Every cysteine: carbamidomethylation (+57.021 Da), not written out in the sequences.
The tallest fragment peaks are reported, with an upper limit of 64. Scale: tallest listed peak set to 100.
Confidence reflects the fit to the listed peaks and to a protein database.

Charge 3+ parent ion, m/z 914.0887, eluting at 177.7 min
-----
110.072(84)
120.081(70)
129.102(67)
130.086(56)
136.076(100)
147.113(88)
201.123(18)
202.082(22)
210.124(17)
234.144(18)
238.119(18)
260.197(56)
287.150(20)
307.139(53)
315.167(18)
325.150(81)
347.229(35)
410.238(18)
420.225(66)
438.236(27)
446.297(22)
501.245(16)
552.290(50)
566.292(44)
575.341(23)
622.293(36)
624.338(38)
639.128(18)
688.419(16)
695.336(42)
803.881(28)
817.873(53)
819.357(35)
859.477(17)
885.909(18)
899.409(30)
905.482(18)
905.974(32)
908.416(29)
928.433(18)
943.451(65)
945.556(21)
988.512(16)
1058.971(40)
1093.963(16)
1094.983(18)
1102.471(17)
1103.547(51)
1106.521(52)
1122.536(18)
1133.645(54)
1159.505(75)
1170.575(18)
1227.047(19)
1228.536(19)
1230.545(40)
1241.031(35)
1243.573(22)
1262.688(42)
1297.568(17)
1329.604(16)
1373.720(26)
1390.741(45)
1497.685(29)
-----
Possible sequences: {"FRFTPPLEDSCFHYGFN(+0.98)SNYLK": "high, 99%"}
Calculated mass: 2739.2428 Da
Share of listed intensity explained: 57%
Bonds covered: 12 of 21
Protein match: Epoxide hydrolase 1 (EPHX1, P07099)
Location: 70-91
Species: Homo sapiens
Precursor neutral mass: 2739.244 Da
Residues whose order the peaks leave open: F1-T4, P5-L7, S10-F12, G15-N17
Explained peaks: 110.07 imm. H, 120.08 imm. F, 129.10 y1-H2O, 130.09 y1-NH3, 136.08 imm. Y, 147.11 y1, 202.08 internal SN, 260.20 y2, 287.15 b2-NH3, 552.29 b4, 622.29 y10 2+, 624.34 y5, 817.87 b13 2+, 819.36 y13 2+, 859.48 b7, 899.41 b14 2+, 908.42 precursor-NH3 3+, 943.45 y8, 988.51 b8, 1058.97 b17 2+, 1093.96 b18-NH3 2+, 1094.98 y18 2+, 1102.47 b18 2+, 1103.55 b9, 1106.52 y9, 1159.51 b19 2+, 1241.03 b20 2+, 1243.57 y10, 1297.57 b21 2+, 1497.69 b12

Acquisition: The biological source of the sample is Homo sapiens. Sample details: method: Q Exactive, LC-MS/MS. Digestion protease: trypsin. Fragmentation was done with HCD.